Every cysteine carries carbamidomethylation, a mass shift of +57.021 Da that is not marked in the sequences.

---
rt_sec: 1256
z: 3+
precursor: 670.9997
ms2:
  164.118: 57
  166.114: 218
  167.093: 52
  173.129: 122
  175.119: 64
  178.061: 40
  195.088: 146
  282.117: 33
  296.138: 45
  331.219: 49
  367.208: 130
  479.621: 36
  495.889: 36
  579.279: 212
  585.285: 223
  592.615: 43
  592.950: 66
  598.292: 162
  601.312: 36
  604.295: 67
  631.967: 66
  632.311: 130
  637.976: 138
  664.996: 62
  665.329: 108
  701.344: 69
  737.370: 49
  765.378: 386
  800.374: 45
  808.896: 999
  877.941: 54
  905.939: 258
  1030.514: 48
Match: VTGHSGAAEAVEAEELERR (prob. 0.90)
Modified residues: none
Formula: C82H135N27O32
Calculated monoisotopic mass: 2009.9766 Da
Mass error: +0.3 ppm
Organism: Caulobacter vibrioides
Neutral mass: 2009.977 Da
Assigned peaks: 166.114 y2^2, 167.093 GH-28 internal, 173.129 a2, 175.119 y1, 195.088 GH internal, 282.117 GHS internal, 296.138 TGH internal, 331.219 y2, 585.285 y16^3, 601.312 y10^2, 604.295 y17^3, 637.976 y18^3, 664.996 parent-18^3, 665.329 parent-17^3, 701.344 y12^2, 765.378 y14^2, 800.374 y15-17^2, 808.896 y15^2, 905.939 y17^2

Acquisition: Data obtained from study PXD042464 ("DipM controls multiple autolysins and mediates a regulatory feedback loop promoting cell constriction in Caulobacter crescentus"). Taxon: Caulobacter vibrioides. Experimental condition: strain: NA1000 derivative; material: cells; extract: anti-FLAG co-immunoprecipitation after formaldehyde crosslinking. The peptides result from digestion with trypsin. Recorded with HCD fragmentation (instrument: Q Exactive Plus).